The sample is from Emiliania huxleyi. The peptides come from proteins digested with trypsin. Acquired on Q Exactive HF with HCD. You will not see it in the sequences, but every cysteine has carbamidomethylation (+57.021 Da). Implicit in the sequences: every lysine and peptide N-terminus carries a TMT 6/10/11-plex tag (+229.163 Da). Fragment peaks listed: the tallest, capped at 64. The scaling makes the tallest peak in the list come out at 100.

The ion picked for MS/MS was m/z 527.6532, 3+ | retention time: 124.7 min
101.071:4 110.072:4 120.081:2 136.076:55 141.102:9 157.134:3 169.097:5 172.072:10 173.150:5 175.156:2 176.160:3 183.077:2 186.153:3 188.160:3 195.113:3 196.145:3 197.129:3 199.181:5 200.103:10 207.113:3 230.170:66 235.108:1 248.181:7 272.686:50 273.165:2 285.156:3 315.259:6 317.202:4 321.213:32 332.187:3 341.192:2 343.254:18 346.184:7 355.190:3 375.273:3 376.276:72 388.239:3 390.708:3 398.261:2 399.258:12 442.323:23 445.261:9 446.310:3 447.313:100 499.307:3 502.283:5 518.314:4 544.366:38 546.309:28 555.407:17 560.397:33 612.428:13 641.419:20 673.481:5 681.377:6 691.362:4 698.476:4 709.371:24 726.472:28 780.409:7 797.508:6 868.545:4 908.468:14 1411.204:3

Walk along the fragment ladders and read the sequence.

For precursor m/z 527.6532 and charge 3+: neutral mass 1579.938 Da.

Here is the y series, read from the C-terminus and starting from water plus a proton (19.018):
y1 376.276: +357.258 = K(+229.16)
y2 447.313: +71.037 = A
y3 560.397: +113.084 = L/I
y4 673.481: +113.084 = L/I
Mass difference, last y ion to MH+: 907.46 = a gap (residues unknown)

The b series goes from the N-terminus, and its starting value is a proton (1.007):
b1 317.202: +316.195 = S with the terminal +229.16
b2 388.239: +71.037 = A
b3 445.261: +57.022 = G
b4 546.309: +101.048 = T
b5 709.371: +163.062 = Y
b6 780.409: +71.038 = A
b7 908.468: +128.059 = Q

So the match is SAGTYAQIIAK, and its mass works out to 1579.934 Da. The masses do not tell L from I, so that choice is not read from the ladders.

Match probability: 99%
Fragment assignments: 101.07 = immonium Q | 136.08 = immonium Y | 200.10 = internal-AQ | 207.11 = internal-YA-28 | 230.17 = intact tag | 235.11 = internal-YA | 317.20 = b1 | 376.28 = y1 | 388.24 = b2 | 445.26 = b3 | 447.31 = y2 | 518.31 = a4 | 546.31 = b4 | 560.40 = y3 | 673.48 = y4 | 681.38 = a5 | 691.36 = b5-18 | 709.37 = b5 | 780.41 = b6 | 908.47 = b7
Further peaks fit a co-eluting peptide: IVLGNAAAPPAK, 3+, precursor 527.34. Ions: 442.32 = b2 | 544.37 = y3 | 555.41 = b3 | 612.43 = b4 | 641.42 = y4 | 726.47 = b5 | 797.51 = b6 | 868.55 = b7